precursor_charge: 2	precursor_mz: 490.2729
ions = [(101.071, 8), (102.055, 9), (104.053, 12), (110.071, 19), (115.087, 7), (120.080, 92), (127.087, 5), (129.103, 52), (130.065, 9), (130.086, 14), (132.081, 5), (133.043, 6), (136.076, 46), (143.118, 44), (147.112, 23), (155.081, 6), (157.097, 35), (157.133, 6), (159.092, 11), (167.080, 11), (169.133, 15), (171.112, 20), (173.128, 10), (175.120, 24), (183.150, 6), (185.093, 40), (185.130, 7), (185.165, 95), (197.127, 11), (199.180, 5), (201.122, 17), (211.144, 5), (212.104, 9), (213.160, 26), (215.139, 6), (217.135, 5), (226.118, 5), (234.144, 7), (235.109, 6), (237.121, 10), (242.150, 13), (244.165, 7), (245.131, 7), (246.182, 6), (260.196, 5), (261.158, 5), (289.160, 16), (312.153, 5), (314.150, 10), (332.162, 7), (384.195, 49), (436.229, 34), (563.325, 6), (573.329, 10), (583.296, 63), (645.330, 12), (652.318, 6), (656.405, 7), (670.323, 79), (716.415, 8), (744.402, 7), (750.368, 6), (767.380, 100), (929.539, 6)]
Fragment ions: 175.12 (y1); 289.16 (y3); 436.23 (y4); 583.30 (y5); 670.32 (y6); 767.38 (y7); 384.20 (y7^2); 213.16 (b2); 652.32 (y6-18); 185.17 (a2); 157.10 (internal PS-28); 167.08 (internal PS-18); 169.13 (internal VP-28); 185.09 (internal PS); 197.13 (internal VP); 235.11 (internal SF); 120.08 (Imm-F)
Ranked matches:
- LVPSFFGGR, probability 0.99
Mods: none
Elemental formula: C47H70N12O11
Theoretical neutral mass: 978.5287 Da
Backbone bonds with an ion: 6 of 8
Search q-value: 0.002
Measured neutral mass: 978.531 Da
Order taken from the database: L1-V2

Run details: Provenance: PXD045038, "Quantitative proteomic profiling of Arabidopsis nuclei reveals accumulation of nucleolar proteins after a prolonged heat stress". Organism: Arabidopsis thaliana. Sample conditions: strain: Col-0; material: seedling nuclei; time: 15-day-old seedlings; medium: MS medium with 1% sucrose; extract: nuclear protein extract. Digestion was done with trypsin. MS used: Q Exactive Plus.